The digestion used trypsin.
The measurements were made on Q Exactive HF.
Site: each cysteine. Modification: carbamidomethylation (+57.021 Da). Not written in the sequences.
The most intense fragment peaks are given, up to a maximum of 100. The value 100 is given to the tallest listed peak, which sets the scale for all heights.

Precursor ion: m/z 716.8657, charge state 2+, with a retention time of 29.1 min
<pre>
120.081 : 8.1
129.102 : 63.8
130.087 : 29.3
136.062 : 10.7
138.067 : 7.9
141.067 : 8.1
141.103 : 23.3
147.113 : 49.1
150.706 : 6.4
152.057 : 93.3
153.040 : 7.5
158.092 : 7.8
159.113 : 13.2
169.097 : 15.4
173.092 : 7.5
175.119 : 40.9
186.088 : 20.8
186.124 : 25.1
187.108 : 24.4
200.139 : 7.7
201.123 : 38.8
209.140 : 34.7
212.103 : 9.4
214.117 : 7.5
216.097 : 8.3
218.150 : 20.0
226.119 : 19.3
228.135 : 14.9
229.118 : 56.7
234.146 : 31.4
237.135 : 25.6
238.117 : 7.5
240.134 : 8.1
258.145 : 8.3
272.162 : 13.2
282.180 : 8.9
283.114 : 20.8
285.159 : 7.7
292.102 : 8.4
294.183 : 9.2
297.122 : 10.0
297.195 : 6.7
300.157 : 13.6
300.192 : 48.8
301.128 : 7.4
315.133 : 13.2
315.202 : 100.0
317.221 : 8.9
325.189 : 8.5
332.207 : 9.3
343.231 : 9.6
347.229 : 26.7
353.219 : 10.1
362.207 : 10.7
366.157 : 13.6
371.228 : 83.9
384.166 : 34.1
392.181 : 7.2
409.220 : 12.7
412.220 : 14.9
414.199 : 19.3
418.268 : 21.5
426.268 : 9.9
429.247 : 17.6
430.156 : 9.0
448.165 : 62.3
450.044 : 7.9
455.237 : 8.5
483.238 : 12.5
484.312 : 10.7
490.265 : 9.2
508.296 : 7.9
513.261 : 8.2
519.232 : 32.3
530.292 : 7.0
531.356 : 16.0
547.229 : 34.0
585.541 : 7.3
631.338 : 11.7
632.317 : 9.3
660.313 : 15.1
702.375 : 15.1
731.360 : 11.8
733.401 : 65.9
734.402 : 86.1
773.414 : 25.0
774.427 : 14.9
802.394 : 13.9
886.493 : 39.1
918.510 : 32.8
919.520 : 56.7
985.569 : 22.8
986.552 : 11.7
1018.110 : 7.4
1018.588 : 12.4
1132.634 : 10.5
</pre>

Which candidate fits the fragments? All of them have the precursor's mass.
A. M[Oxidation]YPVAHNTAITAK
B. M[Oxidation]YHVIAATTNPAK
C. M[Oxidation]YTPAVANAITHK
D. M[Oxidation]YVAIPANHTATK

Candidate B. The number of matched b and y ions is 2 for A, 15 for B, 1 for C and 1 for D.

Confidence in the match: 99%
Annotated peaks: 315.202 y_3 | 129.102 y_1-H2O | 448.165 b_3 | 147.113 y_1 | 886.493 y_9 | 201.123 y_2-NH3 | 384.166 b_3-CH4SO | 547.229 b_4 | 130.087 y_1-NH3 | 773.414 y_8 | 985.569 y_10 | 283.114 a_2 | 218.150 y_2 | 414.199 int(TTNP) | 429.247 y_4 | 660.313 b_5 | 702.375 y_7 | 412.220 y_4-NH3 | 802.394 b_7 | 483.238 b_4-CH4SO | 731.360 b_6 | 631.338 y_6 | 632.317 a_5 | 430.156 b_3-H2O | 513.261 y_5-NH3 | 200.139 y_2-H2O | 530.292 y_5